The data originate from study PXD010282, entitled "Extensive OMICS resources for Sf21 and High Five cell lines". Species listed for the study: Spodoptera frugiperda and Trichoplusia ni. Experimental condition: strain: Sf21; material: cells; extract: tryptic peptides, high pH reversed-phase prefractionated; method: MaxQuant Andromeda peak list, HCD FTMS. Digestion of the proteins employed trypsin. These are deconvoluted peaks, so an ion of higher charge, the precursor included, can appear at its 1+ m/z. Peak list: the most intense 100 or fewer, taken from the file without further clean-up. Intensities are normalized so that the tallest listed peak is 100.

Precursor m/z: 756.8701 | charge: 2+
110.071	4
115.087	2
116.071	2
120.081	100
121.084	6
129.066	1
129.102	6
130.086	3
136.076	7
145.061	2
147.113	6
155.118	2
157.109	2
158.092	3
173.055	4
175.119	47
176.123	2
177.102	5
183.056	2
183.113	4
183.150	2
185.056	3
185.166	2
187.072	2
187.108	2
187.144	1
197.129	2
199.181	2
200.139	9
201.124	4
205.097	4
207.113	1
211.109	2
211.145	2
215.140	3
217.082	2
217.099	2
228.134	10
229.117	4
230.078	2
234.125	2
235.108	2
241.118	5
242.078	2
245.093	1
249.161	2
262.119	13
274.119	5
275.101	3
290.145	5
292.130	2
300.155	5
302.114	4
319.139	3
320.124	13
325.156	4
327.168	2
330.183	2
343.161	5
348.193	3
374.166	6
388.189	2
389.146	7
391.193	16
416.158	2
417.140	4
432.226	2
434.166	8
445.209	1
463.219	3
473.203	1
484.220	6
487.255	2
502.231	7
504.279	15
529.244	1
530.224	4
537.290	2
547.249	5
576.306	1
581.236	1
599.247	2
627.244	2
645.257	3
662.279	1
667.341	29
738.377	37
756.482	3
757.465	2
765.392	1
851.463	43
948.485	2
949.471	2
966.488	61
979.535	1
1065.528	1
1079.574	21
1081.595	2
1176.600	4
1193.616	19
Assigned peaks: y1 +R at 175.119, y2 +D at 290.145, y3 +T at 391.193, y4 +I at 504.279, y5 +Y at 667.341, y6 +A at 738.377, y7 +L at 851.463, y8 +D at 966.488, y9 +L at 1079.574, y10 +N at 1193.616, b2 +DG at 173.055, b3 +F at 320.124, b4 +N at 434.166, b5 +L at 547.249, b6 +D at 662.279, y1-H2O at 157.109, y1-NH3 at 158.092, y3-NH3 at 374.166, y4-NH3 at 487.255, y8-H2O at 948.485, y8-NH3 at 949.471, b3-H2O at 302.114, b4-H2O at 416.158, b4-NH3 at 417.140, b5-H2O at 529.244, b5-NH3 at 530.224, b6-NH3 at 645.257, a2 at 145.061, a3 at 292.130, int. GF-CO at 177.102, int. IT-CO at 187.144, int. IT-H2O at 197.129, int. NL-CO at 200.139, int. LD-CO at 201.124, int. GF at 205.097, int. AY-CO at 207.113, int. IT at 215.140, int. TD at 217.082, int. NL at 228.134, int. LD at 229.117, int. FN-CO at 234.125, int. AY at 235.108, int. FN at 262.119, int. DLA at 300.155, int. GFN at 319.139, int. NLD at 343.161, int. LAY at 348.193, int. GFNL at 432.226, int. DLAY at 463.219, imm F at 120.081, imm Y at 136.076, imm F iso1 at 121.084, y1 iso1 at 176.123
Assignment: DGFNLDLAYITDR [99%]
Monoisotopic mass: 1511.7256 Da
Intensity explained: 82%
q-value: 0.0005
Order not fixed by the main ion series: D1-G2